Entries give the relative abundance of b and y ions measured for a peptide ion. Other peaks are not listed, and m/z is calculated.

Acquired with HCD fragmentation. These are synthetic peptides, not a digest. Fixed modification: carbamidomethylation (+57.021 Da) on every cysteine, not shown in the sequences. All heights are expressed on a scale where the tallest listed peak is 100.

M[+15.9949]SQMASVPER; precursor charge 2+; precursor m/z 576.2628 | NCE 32
175.119 (41) y1
235.075 (15) b2
363.133 (33) b3
401.214 (100) y3
500.283 (23) y4
587.315 (85) y5
658.352 (83) y6
789.392 (50) y7
917.451 (14) y8

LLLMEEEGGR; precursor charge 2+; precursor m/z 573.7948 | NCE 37
175.119 (8) y1
227.175 (62) b2
232.140 (1) y2
289.162 (18) y3
340.259 (7) b3
418.204 (18) y4
547.247 (31) y5
676.290 (58) y6
807.330 (78) y7
920.414 (100) y8
1033.498 (13) y9

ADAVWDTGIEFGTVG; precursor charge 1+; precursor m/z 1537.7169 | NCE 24
543.256 (12) b5
658.283 (16) b6
759.331 (29) b7
779.393 (16) y8
816.352 (44) b8
880.441 (22) y9
929.436 (100) b9
1058.479 (100) b10
1181.547 (35) y11
1205.547 (75) b11
1262.569 (34) b12
1363.616 (61) b13
1462.685 (52) b14

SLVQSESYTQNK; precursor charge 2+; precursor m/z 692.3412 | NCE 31
147.113 (27) y1
201.123 (100) b2
261.156 (14) y2
300.192 (13) b3
389.214 (11) y3
428.250 (6) b4
490.262 (26) y4
542.749 (6) y9^2
644.325 (6) b6
653.325 (13) y5
740.357 (30) y6
869.400 (26) y7
956.432 (76) y8
1084.491 (34) y9
1183.559 (22) y10

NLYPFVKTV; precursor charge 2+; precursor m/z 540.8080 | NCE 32
118.086 (14) y1
219.134 (20) y2
228.134 (87) b2
345.713 (30) y6^2
347.229 (51) y3
391.198 (76) b3
427.245 (5) y7^2
446.297 (18) y4
593.366 (12) y5
690.419 (100) y6
853.482 (37) y7
963.530 (3) b8

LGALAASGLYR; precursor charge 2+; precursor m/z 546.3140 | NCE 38
171.113 (53) b2
175.119 (14) y1
242.150 (67) b3
338.182 (4) y2
355.234 (3) b4
426.271 (1) b5
451.266 (2) y3
508.288 (12) y4
595.320 (34) y5
666.357 (65) y6
737.394 (100) y7
850.478 (24) y8
921.515 (9) y9
978.537 (24) y10